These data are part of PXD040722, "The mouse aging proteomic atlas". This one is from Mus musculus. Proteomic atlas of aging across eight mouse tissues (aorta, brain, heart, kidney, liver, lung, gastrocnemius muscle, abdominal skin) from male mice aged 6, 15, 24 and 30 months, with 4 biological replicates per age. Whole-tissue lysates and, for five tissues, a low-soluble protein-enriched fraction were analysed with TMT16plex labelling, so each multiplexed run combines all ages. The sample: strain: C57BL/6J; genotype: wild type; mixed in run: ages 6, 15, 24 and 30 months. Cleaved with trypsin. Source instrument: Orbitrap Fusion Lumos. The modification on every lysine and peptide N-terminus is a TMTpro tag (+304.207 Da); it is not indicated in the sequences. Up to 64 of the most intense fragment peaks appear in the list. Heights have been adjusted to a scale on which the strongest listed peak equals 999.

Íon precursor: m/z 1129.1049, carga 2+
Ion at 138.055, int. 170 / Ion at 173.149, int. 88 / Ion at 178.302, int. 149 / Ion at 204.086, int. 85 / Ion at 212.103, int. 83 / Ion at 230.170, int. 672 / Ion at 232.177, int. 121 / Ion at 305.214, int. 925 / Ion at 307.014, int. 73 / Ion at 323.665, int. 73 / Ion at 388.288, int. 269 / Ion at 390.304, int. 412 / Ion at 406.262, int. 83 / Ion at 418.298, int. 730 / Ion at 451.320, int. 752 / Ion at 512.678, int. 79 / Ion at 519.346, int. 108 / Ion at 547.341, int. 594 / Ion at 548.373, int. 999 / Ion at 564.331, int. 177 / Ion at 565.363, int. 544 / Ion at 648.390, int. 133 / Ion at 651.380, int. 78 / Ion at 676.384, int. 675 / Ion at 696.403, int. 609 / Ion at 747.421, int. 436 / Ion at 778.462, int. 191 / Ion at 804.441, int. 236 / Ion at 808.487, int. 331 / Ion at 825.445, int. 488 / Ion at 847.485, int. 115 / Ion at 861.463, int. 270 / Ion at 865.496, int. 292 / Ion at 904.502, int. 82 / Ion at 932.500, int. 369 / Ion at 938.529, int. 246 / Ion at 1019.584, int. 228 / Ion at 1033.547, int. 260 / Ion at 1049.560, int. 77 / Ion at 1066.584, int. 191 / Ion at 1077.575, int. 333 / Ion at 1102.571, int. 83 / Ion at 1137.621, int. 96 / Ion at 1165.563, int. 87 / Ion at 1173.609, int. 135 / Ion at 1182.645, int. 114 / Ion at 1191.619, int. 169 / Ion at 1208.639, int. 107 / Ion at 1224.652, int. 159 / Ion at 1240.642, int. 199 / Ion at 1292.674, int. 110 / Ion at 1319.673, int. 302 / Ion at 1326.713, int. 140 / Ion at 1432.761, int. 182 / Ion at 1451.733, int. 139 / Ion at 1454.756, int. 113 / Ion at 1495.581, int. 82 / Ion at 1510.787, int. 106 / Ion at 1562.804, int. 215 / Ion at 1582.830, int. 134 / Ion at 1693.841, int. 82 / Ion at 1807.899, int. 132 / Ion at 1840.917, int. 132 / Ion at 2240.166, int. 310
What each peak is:
y1 451.320
y2 565.363
y3 696.403
y4 825.445
y5 938.529
y6 1066.584
y7 1137.621
y8 1224.652
y12 1510.787
b1 418.298
b2 547.341
b3 676.384
b4 747.421
b5 804.441
b6 861.463
b7 932.500
b8 1033.547
b10 1191.619
b11 1319.673
b12 1432.761
y6-NH3 1049.560
y14-NH3 1693.841
b9-H2O 1102.571
b10-H2O 1173.609
a1 390.304
a2 519.346
a3 648.390
a7 904.502
cleaved tag 305.214
Suggested sequence: LEEAGGATSAQIEMNK
Confidence in the match: very high, 99%
Modifications: only the fixed ones; Formula: C83[13C]14H163N21[15N]4O33S; Monoisotopic mass: 2256.1917 Da; Measured neutral mass: 2256.195 Da